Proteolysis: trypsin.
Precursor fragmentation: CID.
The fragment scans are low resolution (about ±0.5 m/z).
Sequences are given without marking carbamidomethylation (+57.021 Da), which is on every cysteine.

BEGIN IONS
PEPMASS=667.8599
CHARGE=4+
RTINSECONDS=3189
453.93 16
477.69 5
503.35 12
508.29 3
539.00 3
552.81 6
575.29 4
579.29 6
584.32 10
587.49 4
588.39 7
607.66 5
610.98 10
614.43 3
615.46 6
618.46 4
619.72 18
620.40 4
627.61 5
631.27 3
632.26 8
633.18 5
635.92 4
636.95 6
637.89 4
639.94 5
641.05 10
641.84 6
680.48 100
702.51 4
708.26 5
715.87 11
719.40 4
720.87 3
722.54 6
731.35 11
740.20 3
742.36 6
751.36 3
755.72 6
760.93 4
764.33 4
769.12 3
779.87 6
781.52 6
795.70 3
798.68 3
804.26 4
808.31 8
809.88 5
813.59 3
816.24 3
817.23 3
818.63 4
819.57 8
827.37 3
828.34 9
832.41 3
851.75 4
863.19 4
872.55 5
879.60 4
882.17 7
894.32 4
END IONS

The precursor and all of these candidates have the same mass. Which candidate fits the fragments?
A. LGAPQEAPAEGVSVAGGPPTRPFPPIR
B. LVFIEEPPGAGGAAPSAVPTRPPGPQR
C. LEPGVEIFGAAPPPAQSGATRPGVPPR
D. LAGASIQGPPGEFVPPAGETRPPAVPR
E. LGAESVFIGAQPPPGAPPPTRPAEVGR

Option B.

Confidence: 0.99
Interpreted peaks:
ion	m/z
y13++	680.48
b13++	619.72
y13+++	453.93
y9++	503.35
y14++	715.87
b6+	731.35
b13-H2O++	610.98
b5-H2O+ or b12++	584.32
b7+	828.34
y25+++	819.57
y17++	808.31